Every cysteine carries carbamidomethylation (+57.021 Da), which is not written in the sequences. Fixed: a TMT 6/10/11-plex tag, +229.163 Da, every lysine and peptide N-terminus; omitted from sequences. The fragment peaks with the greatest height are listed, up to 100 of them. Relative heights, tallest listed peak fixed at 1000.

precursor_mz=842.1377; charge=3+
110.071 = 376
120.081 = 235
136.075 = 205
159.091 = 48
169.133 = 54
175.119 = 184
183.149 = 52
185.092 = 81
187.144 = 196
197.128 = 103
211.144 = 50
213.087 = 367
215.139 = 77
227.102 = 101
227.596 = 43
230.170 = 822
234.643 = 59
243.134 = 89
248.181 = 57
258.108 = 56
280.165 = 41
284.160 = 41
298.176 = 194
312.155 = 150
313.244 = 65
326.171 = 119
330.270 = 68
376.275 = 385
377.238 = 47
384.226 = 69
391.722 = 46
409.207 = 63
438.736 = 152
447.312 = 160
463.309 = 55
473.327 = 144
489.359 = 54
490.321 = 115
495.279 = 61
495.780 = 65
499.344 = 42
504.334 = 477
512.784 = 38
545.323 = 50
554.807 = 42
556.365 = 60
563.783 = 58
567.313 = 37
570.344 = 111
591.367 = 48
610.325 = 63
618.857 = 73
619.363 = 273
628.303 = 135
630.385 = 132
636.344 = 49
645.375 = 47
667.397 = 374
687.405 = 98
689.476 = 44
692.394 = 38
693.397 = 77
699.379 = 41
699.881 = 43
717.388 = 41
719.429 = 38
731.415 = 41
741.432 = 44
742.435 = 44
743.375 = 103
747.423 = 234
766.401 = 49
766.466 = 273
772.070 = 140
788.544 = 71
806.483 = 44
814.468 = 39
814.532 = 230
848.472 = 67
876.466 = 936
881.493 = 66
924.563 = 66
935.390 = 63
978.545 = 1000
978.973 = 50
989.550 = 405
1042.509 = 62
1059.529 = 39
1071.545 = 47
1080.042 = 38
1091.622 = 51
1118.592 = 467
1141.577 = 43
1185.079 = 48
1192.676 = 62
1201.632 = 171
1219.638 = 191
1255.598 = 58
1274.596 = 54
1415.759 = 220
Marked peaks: 376.275 y1 +K; 447.312 y2 +A; 504.334 y3 +G; 667.397 y4 +Y; 766.466 y5 +V; 881.493 y6 +D; 978.545 y7 +P; 1091.622 y8 +I; 1192.676 y9 +T; 377.238 b1 +F; 490.321 b2 +L; 619.363 b3 +E; 747.423 b4 +Q; 876.466 b5 +E; 989.550 b6 +L; 1118.592 b7 +E; 1219.638 b8 +T; 1201.632 b8-H2O; 1415.759 b10-H2O; 591.367 a3; 719.429 a4; 848.472 a5; 183.149 int IP-CO; 185.092 int PD-CO; 187.144 int TI-CO; 197.128 int TI-H2O; 211.144 int IP; 213.087 int PD; 215.139 int TI; 243.134 int LE; 258.108 int EQ; 312.155 int PDV; 326.171 int IPD; 120.081 Imm-F; 136.075 Imm-Y; 230.170 cleaved tag
Sequences that fit:
1. FLEQELETITIPDVYGAK	secure
Theoretical neutral mass: 2523.3878 Da; Error: +1.4 ppm; Cleavages seen: 17 of 17

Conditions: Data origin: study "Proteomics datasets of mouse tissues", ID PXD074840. The analysed material came from Mus musculus. Sample conditions: strain: C57BL/6N; sex: male and female mixed in TMT set. Proteins were cut into peptides with trypsin. The measurements used Orbitrap Exploris 240 as the mass spectrometer and HCD for fragmentation.